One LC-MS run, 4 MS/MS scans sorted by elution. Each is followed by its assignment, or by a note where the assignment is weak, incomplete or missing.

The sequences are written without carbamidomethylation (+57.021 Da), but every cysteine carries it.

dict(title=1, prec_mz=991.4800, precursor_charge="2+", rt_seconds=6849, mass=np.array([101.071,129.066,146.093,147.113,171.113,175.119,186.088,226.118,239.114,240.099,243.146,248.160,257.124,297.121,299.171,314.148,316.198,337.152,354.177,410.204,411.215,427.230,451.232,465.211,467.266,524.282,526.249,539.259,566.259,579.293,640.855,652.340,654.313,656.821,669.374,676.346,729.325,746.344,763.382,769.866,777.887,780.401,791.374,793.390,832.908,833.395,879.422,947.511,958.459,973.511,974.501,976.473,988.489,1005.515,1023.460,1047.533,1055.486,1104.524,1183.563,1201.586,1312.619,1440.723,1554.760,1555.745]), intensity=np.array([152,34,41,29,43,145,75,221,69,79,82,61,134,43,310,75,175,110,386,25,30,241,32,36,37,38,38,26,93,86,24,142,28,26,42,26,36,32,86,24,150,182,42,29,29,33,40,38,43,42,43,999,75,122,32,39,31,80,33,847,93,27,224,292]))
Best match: IGQQPQQPGAPPQQDYTK via the M+1 peak
Confidence: fairly high, 90%
Modified residues: none
Matched intensity: 77%
Protein's organism: Homo sapiens
Measured neutral mass: 1980.945 Da (M+1 peak)
Fragment annotation:
  101.071 immonium Q
  129.066 GA internal
  147.113 y(1)+
  171.113 b(2)+
  186.088 GQ internal
  226.118 QP internal
  248.160 y(2)+
  257.124 QQ internal
  299.171 b(3)+
  314.148 GQQ internal
  354.177 QQP internal
  410.204 b(4)-NH3+
  427.230 b(4)+
  451.232 PQQP internal
  524.282 b(5)+
  526.249 y(4)+
  566.259 PPQQD internal
  579.293 PQQPGA internal
  652.340 b(6)+
  654.313 y(5)+
  656.821 y(12)-NH3++
  729.325 PPQQDY internal
  763.382 b(7)-NH3+
  777.887 y(14)++
  780.401 b(7)+
  832.908 y(15)-H2O++
  833.395 y(15)-NH3++
  879.422 y(7)+
  958.459 y(8)-H2O+
  976.473 y(8)+
  988.489 b(10)-NH3+
  1005.515 b(10)+
  1104.524 y(10)+
  1183.563 y(11)-H2O+
  1201.586 y(11)+
  1312.619 y(12)-NH3+
  1554.760 y(14)+

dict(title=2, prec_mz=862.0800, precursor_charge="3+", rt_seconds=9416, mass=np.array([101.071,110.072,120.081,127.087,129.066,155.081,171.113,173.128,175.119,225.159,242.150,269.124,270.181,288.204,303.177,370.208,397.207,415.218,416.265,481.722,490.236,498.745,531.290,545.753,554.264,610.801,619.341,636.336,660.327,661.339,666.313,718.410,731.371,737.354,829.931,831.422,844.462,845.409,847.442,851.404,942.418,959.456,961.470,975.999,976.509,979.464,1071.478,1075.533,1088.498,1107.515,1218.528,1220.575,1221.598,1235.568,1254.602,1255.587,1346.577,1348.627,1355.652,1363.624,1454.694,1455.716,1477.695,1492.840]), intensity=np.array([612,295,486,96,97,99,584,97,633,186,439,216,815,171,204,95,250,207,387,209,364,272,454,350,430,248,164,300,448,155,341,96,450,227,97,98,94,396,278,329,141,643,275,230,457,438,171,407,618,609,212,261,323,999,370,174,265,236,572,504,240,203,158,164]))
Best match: GTQLHEANQQLQFENNAEDLQR via the M+1 peak
Confidence: fairly high, 90%
Modified residues: none
Matched intensity: 62%
Protein's organism: Homo sapiens
Measured neutral mass: 2583.218 Da (M+1 peak)
Fragment annotation:
  101.071 immonium Q
  110.072 immonium H
  120.081 immonium F
  175.119 y(1)+
  242.150 QL internal
  269.124 b(3)-H2O+
  303.177 y(2)+
  370.208 QQL internal
  416.265 y(3)+
  481.722 b(9)-NH3++
  490.236 b(9)++
  531.290 y(4)+
  545.753 b(10)-NH3++
  554.264 b(10)++
  610.801 b(11)++
  660.327 y(5)+
  666.313 b(6)+
  731.371 y(6)+
  737.354 b(7)+
  845.409 y(7)+
  851.404 b(8)+
  942.418 y(8)-NH3+
  959.456 y(8)+
  979.464 b(9)+
  1071.478 y(9)-NH3+
  1088.498 y(9)+
  1107.515 b(10)+
  1218.528 y(10)-NH3+
  1235.568 y(10)+
  1254.602 y(21)-H2O++
  1346.577 y(11)-NH3+
  1363.624 y(11)+
  1477.695 b(13)-H2O+

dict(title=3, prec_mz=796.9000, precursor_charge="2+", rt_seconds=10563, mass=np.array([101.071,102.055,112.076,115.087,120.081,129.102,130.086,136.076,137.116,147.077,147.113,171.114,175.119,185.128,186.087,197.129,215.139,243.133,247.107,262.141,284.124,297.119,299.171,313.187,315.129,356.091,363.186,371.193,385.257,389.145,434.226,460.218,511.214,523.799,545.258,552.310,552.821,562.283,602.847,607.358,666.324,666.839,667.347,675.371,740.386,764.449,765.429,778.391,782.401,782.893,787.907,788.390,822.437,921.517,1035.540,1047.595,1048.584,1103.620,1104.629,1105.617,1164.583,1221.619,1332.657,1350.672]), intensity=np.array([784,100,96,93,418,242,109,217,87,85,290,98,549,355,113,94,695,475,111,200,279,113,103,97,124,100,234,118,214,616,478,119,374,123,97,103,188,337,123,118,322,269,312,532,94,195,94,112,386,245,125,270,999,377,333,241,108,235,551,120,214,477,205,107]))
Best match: LEQGENVFLQATDK via the M+1 peak
Confidence: fairly high, 90%
Modified residues: none
Matched intensity: 52%
Protein's organism: Homo sapiens
Measured neutral mass: 1591.785 Da (M+1 peak)
Fragment annotation:
  101.071 immonium Q
  102.055 immonium E
  120.081 immonium F
  129.102 y(1)-H2O+
  130.086 y(1)-NH3+
  147.113 y(1)+
  186.087 QG internal
  215.139 a(2)+
  243.133 b(2)+
  262.141 y(2)+
  297.119 EQG-H2O internal
  313.187 LQA internal
  315.129 EQG internal
  363.186 y(3)+
  371.193 b(3)+
  434.226 y(4)+
  545.258 y(5)-NH3+
  562.283 y(5)+
  666.324 y(12)-H2O++
  675.371 y(6)+
  822.437 y(7)+
  921.517 y(8)+
  1035.540 y(9)+
  1164.583 y(10)+
  1221.619 y(11)+
  1332.657 y(12)-NH3+

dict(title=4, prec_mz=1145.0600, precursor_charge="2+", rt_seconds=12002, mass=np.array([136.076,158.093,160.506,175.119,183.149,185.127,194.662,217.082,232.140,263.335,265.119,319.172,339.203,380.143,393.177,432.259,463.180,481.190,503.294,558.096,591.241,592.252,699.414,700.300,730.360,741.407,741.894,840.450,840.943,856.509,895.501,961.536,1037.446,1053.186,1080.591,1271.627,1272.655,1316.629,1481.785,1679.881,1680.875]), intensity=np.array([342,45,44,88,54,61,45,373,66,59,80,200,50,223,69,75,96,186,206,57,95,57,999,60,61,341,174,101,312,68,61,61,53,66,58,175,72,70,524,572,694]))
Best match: SEYTQPTPIQCQGVPVALSGR via the M+1 peak
Confidence: very low, 30%
Runners-up: SEYTQPTPIQCQ[Deamidated]GVPVALSGR (very low, 25%); SEYTQPTPIQ[Deamidated]CQGVPVALSGR (very low, 20%); SEYTQ[Deamidated]PTPIQCQGVPVALSGR (very low, 10%)
Protein's organism: Homo sapiens
Measured neutral mass: 2288.105 Da (M+1 peak)
Fragment annotation (top candidate):
  136.076 immonium Y
  158.093 y(1)-NH3+
  175.119 y(1)+
  185.127 AL internal
  217.082 b(2)+
  232.140 y(2)+
  265.119 YT internal
  319.172 y(3)+
  339.203 PIQ internal
  380.143 b(3)+
  393.177 YTQ internal
  432.259 y(4)+
  463.180 b(4)-H2O+
  481.190 b(4)+
  503.294 y(5)+
  591.241 b(5)-H2O+
  699.414 y(7)+
  741.407 y(14)++
  840.450 y(16)++
  1481.785 y(14)+
  1679.881 y(16)+
  1680.875 y(16)+ isotope

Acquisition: Source organism: Homo sapiens. Digestion enzyme: trypsin. Fragmentation technique: HCD.